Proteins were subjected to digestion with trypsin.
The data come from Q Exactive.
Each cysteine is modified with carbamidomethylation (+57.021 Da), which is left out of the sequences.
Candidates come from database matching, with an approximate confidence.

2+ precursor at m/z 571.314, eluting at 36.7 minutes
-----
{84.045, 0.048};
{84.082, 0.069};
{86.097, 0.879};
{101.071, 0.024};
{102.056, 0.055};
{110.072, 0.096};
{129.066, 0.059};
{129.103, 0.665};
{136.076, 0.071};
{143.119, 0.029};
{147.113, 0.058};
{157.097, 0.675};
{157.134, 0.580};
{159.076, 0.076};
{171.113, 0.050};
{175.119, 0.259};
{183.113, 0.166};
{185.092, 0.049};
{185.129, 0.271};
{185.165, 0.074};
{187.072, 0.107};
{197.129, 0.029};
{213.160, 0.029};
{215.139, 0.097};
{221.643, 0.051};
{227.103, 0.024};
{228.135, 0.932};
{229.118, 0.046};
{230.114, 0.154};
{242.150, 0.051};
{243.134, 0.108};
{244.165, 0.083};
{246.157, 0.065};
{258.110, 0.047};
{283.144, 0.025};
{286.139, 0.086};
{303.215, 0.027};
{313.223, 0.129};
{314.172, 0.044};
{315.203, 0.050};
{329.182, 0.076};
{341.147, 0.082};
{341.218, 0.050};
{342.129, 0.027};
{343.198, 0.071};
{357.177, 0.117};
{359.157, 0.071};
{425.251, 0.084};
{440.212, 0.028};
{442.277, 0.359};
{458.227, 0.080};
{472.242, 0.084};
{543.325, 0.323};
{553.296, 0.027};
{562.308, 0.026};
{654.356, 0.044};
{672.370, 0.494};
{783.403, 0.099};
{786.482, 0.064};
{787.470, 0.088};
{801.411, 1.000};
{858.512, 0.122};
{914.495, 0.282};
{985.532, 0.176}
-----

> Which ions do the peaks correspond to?
175.119: y1
246.157: y2
442.277: y4
543.325: y5
672.370: y6
801.411: y7
914.495: y8
985.532: y9
157.097: b2
228.135: b3
341.218: b4
425.251: y4-NH3
654.356: y6-H2O
783.403: y7-H2O
129.103: a2
313.223: a4
562.308: parent-H2O^2+
143.119: int VA-CO
157.134: int AI-CO
171.113: int VA
185.129: int AI
197.129: int PV
215.139: int IE-CO
243.134: int IE
314.172: int AIE
84.045: imm(E-H2O)
86.097: imm(L/I)
102.056: imm(E)

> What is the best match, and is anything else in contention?
GVAIEETPVAR (0.99)

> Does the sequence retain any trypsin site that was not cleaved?
It has none.